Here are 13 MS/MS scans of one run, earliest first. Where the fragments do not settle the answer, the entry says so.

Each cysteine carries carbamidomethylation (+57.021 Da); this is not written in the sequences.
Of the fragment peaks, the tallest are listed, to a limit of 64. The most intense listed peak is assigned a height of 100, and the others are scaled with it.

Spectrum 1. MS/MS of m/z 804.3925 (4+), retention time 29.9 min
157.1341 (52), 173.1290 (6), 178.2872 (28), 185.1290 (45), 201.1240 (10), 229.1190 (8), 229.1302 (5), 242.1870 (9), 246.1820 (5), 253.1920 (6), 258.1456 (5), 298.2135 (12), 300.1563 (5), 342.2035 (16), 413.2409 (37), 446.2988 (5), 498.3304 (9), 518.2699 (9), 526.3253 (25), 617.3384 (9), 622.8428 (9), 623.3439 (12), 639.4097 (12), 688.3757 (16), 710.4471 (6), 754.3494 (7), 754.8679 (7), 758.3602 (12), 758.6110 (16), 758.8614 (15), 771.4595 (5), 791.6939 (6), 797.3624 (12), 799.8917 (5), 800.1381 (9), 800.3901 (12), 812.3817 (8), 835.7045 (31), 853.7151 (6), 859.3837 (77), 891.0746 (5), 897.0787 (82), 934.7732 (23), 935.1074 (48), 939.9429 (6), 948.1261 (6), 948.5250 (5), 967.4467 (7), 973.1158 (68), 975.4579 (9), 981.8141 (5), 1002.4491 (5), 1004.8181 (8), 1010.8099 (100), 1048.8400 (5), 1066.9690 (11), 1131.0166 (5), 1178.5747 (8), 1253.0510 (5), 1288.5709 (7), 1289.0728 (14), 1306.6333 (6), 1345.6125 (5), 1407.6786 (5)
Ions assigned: 157.1341 = a2, 173.1290 = int. SI-CO, 185.1290 = b2, 201.1240 = int. SI, 229.1190 = int. LD, 246.1820 = y2, 258.1456 = int. EK, 298.2135 = b3, 300.1563 = int. LAD, 342.2035 = int. LLD, 413.2409 = b4, 446.2988 = y4, 498.3304 = a5, 526.3253 = b5, 639.4097 = b6, 710.4471 = b7, 754.3494 = y20+++, 754.8679 = y13++, 758.3602 = y27++++, 758.6110 = y27++++ M+1, 758.8614 = y27++++ M+2, 797.3624 = y21+++, 799.8917 = precursor-H2O++++, 800.1381 = precursor-NH3++++, 800.3901 = precursor-NH3++++ M+1, 812.3817 = y14++, 835.7045 = y22+++, 859.3837 = y23+++, 897.0787 = y24+++, 934.7732 = y25+++, 935.1074 = y25+++ M+1, 948.5250 = y8, 973.1158 = y26+++, 1002.4491 = y18++, 1010.8099 = y27+++, 1066.9690 = y19++, 1131.0166 = y20++, 1178.5747 = y10, 1253.0510 = y22++, 1288.5709 = y23++, 1289.0728 = y23++ M+1, 1306.6333 = y11, 1407.6786 = y12
Suggested sequence: ALLDILADEKEN(-nh3)GPEDTTQDDDMKQSIVK, 0.70

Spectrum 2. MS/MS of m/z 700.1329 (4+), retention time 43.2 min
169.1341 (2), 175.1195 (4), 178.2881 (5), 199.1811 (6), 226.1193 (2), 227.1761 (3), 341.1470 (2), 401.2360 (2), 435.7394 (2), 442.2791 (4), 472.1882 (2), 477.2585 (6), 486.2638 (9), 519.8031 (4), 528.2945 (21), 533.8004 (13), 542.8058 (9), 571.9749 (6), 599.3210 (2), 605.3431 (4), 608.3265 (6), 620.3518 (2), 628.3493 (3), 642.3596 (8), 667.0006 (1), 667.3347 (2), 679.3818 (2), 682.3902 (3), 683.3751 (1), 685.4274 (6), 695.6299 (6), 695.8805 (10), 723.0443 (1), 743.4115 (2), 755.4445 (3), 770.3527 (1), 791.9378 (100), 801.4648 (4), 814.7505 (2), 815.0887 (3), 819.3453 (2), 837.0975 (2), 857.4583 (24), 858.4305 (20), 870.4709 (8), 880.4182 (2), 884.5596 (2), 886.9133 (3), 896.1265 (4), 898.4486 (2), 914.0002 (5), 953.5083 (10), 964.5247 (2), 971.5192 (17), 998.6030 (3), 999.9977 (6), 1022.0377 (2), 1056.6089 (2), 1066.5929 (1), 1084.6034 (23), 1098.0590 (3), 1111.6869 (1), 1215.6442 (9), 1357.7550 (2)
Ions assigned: 226.1193 = int. PQ, 341.1470 = int. PQD, 435.7394 = b8++, 472.1882 = int. MPQD, 477.2585 = b9-H2O++, 486.2638 = b9++, 528.2945 = y15+++, 533.8004 = b10-H2O++, 542.8058 = b10++, 571.9749 = y16+++, 599.3210 = b11-H2O++, 608.3265 = b11++, 642.3596 = b6, 679.3818 = y13++, 685.4274 = y7, 695.6299 = precursor-H2O++++, 695.8805 = precursor-NH3++++, 743.4115 = y14++, 755.4445 = b7, 791.9378 = y15++, 857.4583 = y16++, 870.4709 = b8, 884.5596 = y9, 914.0002 = y17++, 953.5083 = b9-H2O, 964.5247 = y18++, 971.5192 = b9, 998.6030 = y10, 1022.0377 = y19++, 1056.6089 = a10, 1066.5929 = b10-H2O, 1084.6034 = b10, 1111.6869 = y11, 1215.6442 = b11, 1357.7550 = y13
Suggested sequence: RLSLGDLDTLMPQDMINAKPISAAVK, 0.90
Modified residues: none
Calculated monoisotopic mass: 2796.4878 Da
Backbone bonds with an ion: 12 of 25
Termini: one end was not made by the enzyme

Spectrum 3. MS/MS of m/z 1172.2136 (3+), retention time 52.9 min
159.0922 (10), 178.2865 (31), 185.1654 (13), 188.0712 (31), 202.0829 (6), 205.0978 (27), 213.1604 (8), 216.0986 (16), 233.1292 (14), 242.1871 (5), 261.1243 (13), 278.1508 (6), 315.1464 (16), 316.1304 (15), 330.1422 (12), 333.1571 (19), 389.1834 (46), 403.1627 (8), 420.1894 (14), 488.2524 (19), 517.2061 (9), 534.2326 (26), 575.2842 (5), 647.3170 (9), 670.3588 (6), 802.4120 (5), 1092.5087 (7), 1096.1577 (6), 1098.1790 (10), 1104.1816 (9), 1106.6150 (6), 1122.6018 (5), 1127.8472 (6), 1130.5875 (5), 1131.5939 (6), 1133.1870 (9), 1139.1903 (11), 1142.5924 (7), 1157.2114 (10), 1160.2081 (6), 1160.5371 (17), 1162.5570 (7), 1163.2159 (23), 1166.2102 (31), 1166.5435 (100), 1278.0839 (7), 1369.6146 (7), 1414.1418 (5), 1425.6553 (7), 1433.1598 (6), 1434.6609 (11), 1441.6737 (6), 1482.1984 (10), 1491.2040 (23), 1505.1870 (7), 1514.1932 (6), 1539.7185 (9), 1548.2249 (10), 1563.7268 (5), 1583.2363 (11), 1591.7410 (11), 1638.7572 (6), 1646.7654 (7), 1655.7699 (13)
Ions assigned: 159.0922 = W immonium, 517.2061 = b10-NH3++, 647.3170 = y5, 1441.6737 = y12
Suggested sequence: GEKVAN(deam)DDGYDLGQGAGFYLNATQPPWATHYR picked at isotope +2, 0.20; alternatively GEKVANDDGYDLGQGAGFYLN(deam)ATQPPWATHYR picked at isotope +2, 0.15; alternatively GEKVANDDGYDLGQGAGFYLNATQPPWATHYR picked at isotope +3, 0.10; alternatively GEKVANDDGYDLGQGAGFYLNATQ(deam)PPWATHYR picked at isotope +2, 0.05
The 1 Da shift has two readings: isotope or deamidation.

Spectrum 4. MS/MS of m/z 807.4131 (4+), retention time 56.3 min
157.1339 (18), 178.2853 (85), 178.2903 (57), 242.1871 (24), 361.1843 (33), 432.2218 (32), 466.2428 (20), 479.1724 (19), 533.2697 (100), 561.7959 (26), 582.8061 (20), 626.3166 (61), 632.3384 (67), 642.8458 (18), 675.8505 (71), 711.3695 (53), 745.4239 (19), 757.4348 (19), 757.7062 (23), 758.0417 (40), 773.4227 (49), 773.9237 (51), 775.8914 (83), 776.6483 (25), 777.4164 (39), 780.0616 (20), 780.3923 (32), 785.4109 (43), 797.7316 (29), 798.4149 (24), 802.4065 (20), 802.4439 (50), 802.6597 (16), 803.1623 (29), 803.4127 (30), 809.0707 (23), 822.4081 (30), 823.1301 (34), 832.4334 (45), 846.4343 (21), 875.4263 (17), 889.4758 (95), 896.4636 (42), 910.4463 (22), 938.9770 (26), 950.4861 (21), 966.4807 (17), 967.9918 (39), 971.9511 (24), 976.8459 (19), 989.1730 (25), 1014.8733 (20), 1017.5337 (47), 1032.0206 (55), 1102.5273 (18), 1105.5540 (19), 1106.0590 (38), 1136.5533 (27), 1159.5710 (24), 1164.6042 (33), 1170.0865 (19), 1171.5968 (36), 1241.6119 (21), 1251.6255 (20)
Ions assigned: 361.1843 = y3, 432.2218 = y4, 533.2697 = y5, 561.7959 = b10++, 582.8061 = y11++, 626.3166 = b11++, 632.3384 = y6, 675.8505 = b12++, 711.3695 = b13++, 745.4239 = y7, 775.8914 = b14++, 780.0616 = b20+++, 780.3923 = b20+++ M+1, 785.4109 = y8-NH3, 802.4439 = y8, 803.1623 = precursor-NH3++++, 803.4127 = precursor-NH3++++ M+1, 809.0707 = b21+++, 832.4334 = b15++, 889.4758 = y9, 896.4636 = b16++, 938.9770 = y17++, 967.9918 = b17++, 1017.5337 = y10, 1032.0206 = b18++, 1105.5540 = b19++, 1106.0590 = b19++ M+1, 1164.6042 = y11, 1241.6119 = b22++, 1251.6255 = b11
Suggested sequence: KHEIISE(me)AEAEVAEIQE(me)QFQSGLVTAGER, 0.25; alternatively KHE(me)IISEAEAEVAEIQE(me)QFQSGLVTAGER, 0.25; alternatively KHEIISEAE(me)AEVAEIQE(me)QFQSGLVTAGER, 0.25
The doubt is over which residue is modified.

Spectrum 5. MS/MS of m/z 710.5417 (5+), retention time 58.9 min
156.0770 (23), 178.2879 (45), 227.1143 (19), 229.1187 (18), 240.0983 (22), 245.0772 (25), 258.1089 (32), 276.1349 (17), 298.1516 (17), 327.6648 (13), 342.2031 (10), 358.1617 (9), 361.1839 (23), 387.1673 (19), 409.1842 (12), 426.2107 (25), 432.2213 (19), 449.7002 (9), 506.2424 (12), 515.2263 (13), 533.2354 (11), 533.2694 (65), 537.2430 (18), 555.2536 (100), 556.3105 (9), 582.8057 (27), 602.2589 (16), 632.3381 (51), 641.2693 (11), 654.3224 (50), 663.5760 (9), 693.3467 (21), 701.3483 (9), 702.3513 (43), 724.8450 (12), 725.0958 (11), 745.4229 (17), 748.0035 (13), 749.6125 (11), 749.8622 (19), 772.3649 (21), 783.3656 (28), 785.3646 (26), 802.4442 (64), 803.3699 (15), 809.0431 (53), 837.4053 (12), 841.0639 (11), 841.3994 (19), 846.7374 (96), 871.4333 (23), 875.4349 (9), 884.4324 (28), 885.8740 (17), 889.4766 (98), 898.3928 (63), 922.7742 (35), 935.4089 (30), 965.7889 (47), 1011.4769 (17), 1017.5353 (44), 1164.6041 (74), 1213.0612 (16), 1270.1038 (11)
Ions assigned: 156.0770 = y1, 227.1143 = y2, 229.1187 = int. EV, 240.0983 = int. EQ-H2O, 245.0772 = int. DE, 258.1089 = int. EQ, 298.1516 = y3, 327.6648 = y6++, 342.2031 = int. LLD, 358.1617 = int. EEV, 409.1842 = y4-NH3, 426.2107 = y4, 449.7002 = y8++, 506.2424 = y9++, 533.2354 = b10++, 537.2430 = y5-H2O, 555.2536 = y5, 654.3224 = y6, 783.3656 = y7, 785.3646 = b20+++, 809.0431 = b21+++, 846.7374 = b22+++, 884.4324 = b23+++, 885.8740 = b15++, 898.3928 = y8, 922.7742 = b24+++, 935.4089 = b16++, 965.7889 = b25+++, 1011.4769 = y9, 1213.0612 = b21++
Suggested sequence: MSMGHEVVGHWFNEEVKENLALLDEVEQAAH, 0.90
Modified residues: none
Calculated monoisotopic mass: 3547.6500 Da
Backbone bonds with an ion: 14 of 30
Termini: one end was not made by the enzyme

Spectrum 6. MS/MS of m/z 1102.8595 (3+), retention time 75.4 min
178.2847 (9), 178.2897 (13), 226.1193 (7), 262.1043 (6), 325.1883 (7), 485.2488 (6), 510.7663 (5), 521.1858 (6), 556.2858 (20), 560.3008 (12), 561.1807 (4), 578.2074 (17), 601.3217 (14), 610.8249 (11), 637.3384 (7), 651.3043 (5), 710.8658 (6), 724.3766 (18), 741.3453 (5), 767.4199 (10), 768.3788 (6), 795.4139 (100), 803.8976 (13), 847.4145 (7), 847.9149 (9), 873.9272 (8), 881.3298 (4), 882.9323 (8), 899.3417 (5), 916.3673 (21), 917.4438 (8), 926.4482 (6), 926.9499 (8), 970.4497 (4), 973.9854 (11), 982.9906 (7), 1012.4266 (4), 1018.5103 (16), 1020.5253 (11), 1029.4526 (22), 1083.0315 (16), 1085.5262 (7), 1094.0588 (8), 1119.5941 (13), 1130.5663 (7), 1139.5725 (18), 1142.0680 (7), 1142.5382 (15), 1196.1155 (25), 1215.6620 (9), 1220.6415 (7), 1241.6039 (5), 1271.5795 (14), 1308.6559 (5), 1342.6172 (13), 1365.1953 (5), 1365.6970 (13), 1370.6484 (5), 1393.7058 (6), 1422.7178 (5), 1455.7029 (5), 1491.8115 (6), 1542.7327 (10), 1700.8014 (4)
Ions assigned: 226.1193 = int. PQ, 262.1043 = y2, 325.1883 = int. PQV, 485.2488 = b5, 510.7663 = b11++, 521.1858 = y5, 556.2858 = b6, 560.3008 = b12++, 561.1807 = y6-NH3, 578.2074 = y6, 610.8249 = b13++, 637.3384 = b14-H2O++, 710.8658 = b15++, 724.3766 = b8, 767.4199 = a9, 768.3788 = b16++, 795.4139 = b9, 803.8976 = b17++, 847.4145 = b18++, 847.9149 = b18++ M+1, 873.9272 = b19-H2O++, 882.9323 = b19++, 899.3417 = y10-NH3, 916.3673 = y10, 917.4438 = b20-H2O++, 926.4482 = b20++, 926.9499 = b20++ M+1, 973.9854 = b21-H2O++, 982.9906 = b21++, 1012.4266 = y11-NH3, 1018.5103 = b22++, 1020.5253 = b11, 1029.4526 = y11, 1083.0315 = b23++, 1119.5941 = b12, 1130.5663 = b24-H2O++, 1139.5725 = b24++, 1142.5382 = y12, 1196.1155 = b25++, 1220.6415 = b13, 1271.5795 = y13, 1308.6559 = b28++, 1342.6172 = y14, 1365.1953 = b29++, 1365.6970 = b29++ M+1, 1393.7058 = b30++, 1455.7029 = y15, 1542.7327 = y16, 1700.8014 = y18
Suggested sequence: RAAGEAPAAPQVTAEDASASLAELLN(-nh3)AGLGGSDNE, 0.40

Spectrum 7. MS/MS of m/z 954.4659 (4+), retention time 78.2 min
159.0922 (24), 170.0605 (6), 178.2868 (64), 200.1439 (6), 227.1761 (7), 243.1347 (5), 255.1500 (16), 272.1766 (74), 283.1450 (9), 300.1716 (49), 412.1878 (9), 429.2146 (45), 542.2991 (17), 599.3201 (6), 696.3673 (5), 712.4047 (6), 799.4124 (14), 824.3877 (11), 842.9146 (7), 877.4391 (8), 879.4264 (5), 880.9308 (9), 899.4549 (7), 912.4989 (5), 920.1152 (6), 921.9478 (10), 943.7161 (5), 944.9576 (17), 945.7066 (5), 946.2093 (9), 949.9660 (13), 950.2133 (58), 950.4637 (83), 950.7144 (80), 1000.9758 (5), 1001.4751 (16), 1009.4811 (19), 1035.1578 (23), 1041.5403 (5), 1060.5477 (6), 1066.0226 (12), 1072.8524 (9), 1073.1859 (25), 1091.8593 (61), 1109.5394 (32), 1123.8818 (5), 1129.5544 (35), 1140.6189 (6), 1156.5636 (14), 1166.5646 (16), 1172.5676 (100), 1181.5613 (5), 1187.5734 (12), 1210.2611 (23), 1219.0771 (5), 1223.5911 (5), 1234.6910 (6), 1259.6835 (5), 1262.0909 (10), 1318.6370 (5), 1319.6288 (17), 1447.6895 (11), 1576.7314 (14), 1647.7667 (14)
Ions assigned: 159.0922 = W immonium, 243.1347 = int. LE, 272.1766 = a2, 300.1716 = b2, 429.2146 = b3, 542.2991 = b4, 599.3201 = b5, 712.4047 = b6, 799.4124 = y6, 824.3877 = y13++, 842.9146 = b14++, 880.9308 = y14++, 899.4549 = b15++, 912.4989 = y7, 920.1152 = y22+++, 944.9576 = y15++, 949.9660 = precursor-H2O++++, 950.2133 = precursor-NH3++++, 950.4637 = precursor-NH3++++ M+1, 950.7144 = precursor-NH3++++ M+2, 1000.9758 = y16-NH3++, 1001.4751 = y24+++, 1009.4811 = y16++, 1035.1578 = y25+++, 1041.5403 = y8, 1066.0226 = y17++, 1072.8524 = y26+++, 1073.1859 = y26+++ M+1, 1091.8593 = y27+++, 1129.5544 = y28+++, 1156.5636 = y9, 1172.5676 = y29+++, 1210.2611 = y30+++, 1223.5911 = b30+++, 1319.6288 = y10, 1447.6895 = y11, 1576.7314 = y12, 1647.7667 = y13
Suggested sequence: WLELGLTDEEKQNQLEQLAEQYDELKHE(-h2o)FEK, 0.40; alternatively WLELGLTDEEKQNQLEQLAEQYDELKHEFE(-h2o)K, 0.40
The doubt is over which residue is modified.

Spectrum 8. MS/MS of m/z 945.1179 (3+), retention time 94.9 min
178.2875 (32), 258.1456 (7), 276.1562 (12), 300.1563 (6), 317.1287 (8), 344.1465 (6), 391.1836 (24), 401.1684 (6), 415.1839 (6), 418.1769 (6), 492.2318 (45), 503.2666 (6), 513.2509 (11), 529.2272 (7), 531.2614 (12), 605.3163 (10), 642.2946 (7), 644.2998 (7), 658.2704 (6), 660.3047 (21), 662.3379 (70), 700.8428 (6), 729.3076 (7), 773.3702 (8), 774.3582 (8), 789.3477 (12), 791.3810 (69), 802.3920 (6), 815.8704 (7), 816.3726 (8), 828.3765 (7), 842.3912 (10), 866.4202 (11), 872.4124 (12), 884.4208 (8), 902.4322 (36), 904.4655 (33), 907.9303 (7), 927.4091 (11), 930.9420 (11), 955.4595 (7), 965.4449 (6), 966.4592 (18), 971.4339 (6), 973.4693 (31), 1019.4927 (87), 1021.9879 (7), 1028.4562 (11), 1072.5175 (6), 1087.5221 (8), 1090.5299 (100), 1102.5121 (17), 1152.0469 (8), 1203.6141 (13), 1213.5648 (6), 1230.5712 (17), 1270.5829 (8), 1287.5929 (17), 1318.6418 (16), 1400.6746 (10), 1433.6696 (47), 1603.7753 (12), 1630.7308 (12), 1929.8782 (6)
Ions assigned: none
Suggested sequence: unidentified

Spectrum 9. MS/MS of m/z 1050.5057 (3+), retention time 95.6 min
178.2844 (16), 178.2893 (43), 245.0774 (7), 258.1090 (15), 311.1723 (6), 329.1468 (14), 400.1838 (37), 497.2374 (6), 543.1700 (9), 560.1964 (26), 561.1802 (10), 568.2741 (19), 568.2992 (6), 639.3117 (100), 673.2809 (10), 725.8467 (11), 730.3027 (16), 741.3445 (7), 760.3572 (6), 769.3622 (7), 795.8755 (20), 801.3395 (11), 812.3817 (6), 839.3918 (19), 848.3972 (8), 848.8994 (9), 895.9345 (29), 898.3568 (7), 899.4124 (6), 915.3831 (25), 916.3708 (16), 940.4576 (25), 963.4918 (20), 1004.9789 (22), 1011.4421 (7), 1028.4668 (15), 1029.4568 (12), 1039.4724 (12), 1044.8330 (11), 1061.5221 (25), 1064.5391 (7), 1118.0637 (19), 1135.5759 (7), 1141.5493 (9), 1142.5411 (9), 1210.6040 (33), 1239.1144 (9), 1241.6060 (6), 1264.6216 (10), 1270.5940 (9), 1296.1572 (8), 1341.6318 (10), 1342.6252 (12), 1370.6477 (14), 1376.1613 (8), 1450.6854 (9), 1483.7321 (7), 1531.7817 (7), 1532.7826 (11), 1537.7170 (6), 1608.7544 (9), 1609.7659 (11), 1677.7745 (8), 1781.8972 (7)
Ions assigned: 245.0774 = y2-NH3, 258.1090 = int. AGE, 311.1723 = int. APAA, 329.1468 = b4, 400.1838 = b5, 497.2374 = b6, 543.1700 = y6-NH3, 560.1964 = y6, 568.2741 = b7, 639.3117 = b8, 673.2809 = y7, 730.3027 = y8, 801.3395 = y9, 898.3568 = y10-NH3, 915.3831 = y10, 963.4918 = b11, 1011.4421 = y11-NH3, 1028.4668 = y11, 1044.8330 = precursor-NH3+++, 1064.5391 = b12, 1135.5759 = b13, 1141.5493 = y12, 1264.6216 = b14, 1270.5940 = y13, 1341.6318 = y14, 1342.6252 = y14 M+1, 1450.6854 = b16, 1537.7170 = b17, 1608.7544 = b18, 1609.7659 = b18 M+1, 1677.7745 = b19-H2O
Suggested sequence: AAGEAPAAPQVTAEDASASLAELLNAGLGGSD(-h2o)NE, 0.45; alternatively AAGEAPAAPQVTAEDASASLAELLNAGLGGS(-h2o)DNE, 0.40
The doubt is over which residue is modified.

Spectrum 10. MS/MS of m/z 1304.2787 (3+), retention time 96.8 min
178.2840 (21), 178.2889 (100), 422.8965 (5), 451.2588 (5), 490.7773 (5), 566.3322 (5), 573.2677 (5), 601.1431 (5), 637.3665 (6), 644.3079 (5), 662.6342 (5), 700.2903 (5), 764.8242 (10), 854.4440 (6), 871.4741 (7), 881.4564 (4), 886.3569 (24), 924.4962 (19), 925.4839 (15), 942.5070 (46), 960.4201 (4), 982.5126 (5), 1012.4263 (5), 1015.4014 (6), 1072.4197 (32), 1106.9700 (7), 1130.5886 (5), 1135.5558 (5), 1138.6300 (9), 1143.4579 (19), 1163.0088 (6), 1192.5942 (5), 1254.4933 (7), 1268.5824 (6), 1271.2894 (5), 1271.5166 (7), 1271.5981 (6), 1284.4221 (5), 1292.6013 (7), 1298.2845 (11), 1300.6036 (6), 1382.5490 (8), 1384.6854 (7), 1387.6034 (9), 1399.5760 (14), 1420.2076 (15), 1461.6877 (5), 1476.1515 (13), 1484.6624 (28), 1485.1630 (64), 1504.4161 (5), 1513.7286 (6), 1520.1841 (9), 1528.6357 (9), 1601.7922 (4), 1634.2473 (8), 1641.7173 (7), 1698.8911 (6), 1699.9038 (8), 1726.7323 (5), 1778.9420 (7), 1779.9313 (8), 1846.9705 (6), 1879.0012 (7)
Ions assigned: 566.3322 = int. PQLNL, 573.2677 = int. PVNFD, 637.3665 = int. PQLNLA, 644.3079 = int. PVNFDA, 700.2903 = y13++, 854.4440 = b8-NH3, 871.4741 = b8, 886.3569 = y8, 924.4962 = b9-H2O, 925.4839 = b9-NH3, 942.5070 = b9, 1015.4014 = y9, 1072.4197 = y10, 1138.6300 = b11, 1143.4579 = y11, 1163.0088 = y20++, 1254.4933 = y12-NH3, 1271.5166 = y12, 1382.5490 = y13-NH3, 1399.5760 = y13, 1476.1515 = y26-NH3++, 1484.6624 = y26++, 1485.1630 = y26++ M+1, 1520.1841 = y27++, 1698.8911 = b16, 1699.9038 = b16 M+1
Suggested sequence: GTFPQLNLAPVNFDALFM(ox)NYLQQQAGEGTEEHQDA picked at isotope +1, 0.80; alternatively GTFPQLNLAPVNFDALFM(ox)NYLQ(deam)QQAGEGTEEHQDA, 0.10
The 1 Da shift has two readings: isotope or deamidation.

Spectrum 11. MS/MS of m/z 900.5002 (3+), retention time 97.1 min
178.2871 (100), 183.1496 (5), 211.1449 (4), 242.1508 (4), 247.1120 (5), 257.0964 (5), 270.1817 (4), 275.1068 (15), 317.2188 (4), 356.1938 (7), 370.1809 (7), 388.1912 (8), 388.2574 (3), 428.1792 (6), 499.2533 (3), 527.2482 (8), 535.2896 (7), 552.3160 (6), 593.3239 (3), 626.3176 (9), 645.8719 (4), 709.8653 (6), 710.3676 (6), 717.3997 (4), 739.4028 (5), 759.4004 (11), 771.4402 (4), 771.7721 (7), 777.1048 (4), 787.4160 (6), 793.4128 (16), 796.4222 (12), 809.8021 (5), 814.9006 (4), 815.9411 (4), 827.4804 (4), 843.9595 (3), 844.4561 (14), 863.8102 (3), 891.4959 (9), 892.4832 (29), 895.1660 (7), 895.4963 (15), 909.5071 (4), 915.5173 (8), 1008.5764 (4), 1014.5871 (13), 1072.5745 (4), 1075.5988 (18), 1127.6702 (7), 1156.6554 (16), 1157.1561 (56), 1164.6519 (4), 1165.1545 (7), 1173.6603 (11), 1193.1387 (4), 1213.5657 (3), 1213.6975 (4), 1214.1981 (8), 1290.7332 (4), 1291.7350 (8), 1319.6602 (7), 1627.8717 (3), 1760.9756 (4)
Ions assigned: 247.1120 = a2, 257.0964 = b2-H2O, 275.1068 = b2, 317.2188 = y3, 370.1809 = b3-H2O, 388.1912 = b3, 388.2574 = y4, 645.8719 = y12++, 771.4402 = y21+++, 771.7721 = y21+++ M+1, 915.5173 = y9, 1014.5871 = y10, 1127.6702 = y11, 1156.6554 = y21++, 1290.7332 = y12
Suggested sequence: E(me)MLPIVDKPMIQYIVDEIVAAGIK, 0.40

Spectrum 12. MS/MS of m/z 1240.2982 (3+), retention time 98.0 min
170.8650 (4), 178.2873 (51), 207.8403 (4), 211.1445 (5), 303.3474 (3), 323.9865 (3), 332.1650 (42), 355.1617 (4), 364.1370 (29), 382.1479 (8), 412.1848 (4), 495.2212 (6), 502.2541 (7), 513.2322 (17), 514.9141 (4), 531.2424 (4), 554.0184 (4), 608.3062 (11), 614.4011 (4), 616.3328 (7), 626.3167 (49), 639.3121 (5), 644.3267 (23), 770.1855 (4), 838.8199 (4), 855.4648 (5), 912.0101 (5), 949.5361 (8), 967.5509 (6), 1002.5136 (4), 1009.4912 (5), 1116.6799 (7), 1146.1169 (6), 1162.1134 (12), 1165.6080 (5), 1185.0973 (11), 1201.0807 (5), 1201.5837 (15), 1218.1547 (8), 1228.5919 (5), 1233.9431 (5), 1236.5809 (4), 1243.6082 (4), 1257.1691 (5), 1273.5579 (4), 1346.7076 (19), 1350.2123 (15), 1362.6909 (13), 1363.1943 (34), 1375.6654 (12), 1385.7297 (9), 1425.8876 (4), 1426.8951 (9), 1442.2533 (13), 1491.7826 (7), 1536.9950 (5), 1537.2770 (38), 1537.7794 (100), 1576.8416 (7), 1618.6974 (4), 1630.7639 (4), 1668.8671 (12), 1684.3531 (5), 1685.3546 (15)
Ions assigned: 614.4011 = y5, 855.4648 = y15++, 912.0101 = y16++, 1233.9431 = precursor-NH3+++, 1257.1691 = y22++, 1442.2533 = y26++, 1491.7826 = y27++, 1576.8416 = y29++
Suggested sequence: NGMDM(ox)GIVNAGQLAIYDDLPAELRDAVEDVILNR picked at isotope +2, 0.35; alternatively NGM(ox)DMGIVNAGQLAIYDDLPAELRDAVEDVILNR picked at isotope +2, 0.20
The doubt is over which residue is modified.

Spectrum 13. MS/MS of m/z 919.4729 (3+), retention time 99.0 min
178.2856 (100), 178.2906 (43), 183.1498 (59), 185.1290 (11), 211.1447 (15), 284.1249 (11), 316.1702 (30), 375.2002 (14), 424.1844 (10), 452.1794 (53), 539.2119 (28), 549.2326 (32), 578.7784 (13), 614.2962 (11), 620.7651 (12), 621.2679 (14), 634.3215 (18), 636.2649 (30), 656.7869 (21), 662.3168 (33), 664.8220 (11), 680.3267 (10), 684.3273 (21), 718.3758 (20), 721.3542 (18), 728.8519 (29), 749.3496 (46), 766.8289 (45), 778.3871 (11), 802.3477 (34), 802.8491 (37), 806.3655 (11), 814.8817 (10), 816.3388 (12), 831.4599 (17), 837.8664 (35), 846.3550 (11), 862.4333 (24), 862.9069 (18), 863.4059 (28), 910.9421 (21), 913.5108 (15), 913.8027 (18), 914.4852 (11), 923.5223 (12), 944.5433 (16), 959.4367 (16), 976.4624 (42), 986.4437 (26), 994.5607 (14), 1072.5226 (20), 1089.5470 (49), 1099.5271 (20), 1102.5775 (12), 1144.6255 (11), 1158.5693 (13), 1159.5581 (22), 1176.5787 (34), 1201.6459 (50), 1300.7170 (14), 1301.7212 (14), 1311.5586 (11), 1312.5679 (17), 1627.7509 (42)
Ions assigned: 375.2002 = y3, 718.3758 = y6, 816.3388 = b7, 831.4599 = y7, 913.8027 = precursor-NH3+++, 944.5433 = y8, 986.4437 = b9, 1099.5271 = b10, 1144.6255 = y10, 1201.6459 = y11, 1300.7170 = y12, 1301.7212 = y12 M+1
Suggested sequence: M(ox)S(-h2o)EGWNIAVLGATGAVGEALLETLAER, 0.20; alternatively M(ox)SE(-h2o)GWNIAVLGATGAVGEALLETLAER, 0.15; alternatively MS(-h2o)EGW(ox)NIAVLGATGAVGEALLETLAER, 0.05
The doubt is over which residue is modified.

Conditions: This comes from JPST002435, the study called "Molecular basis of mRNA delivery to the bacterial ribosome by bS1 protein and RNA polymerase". The sample is from Escherichia coli. The sample: fraction: peptide SEC fraction 6. Protease for the digest: trypsin. Instrument: Orbitrap Fusion Lumos (fragmentation by HCD).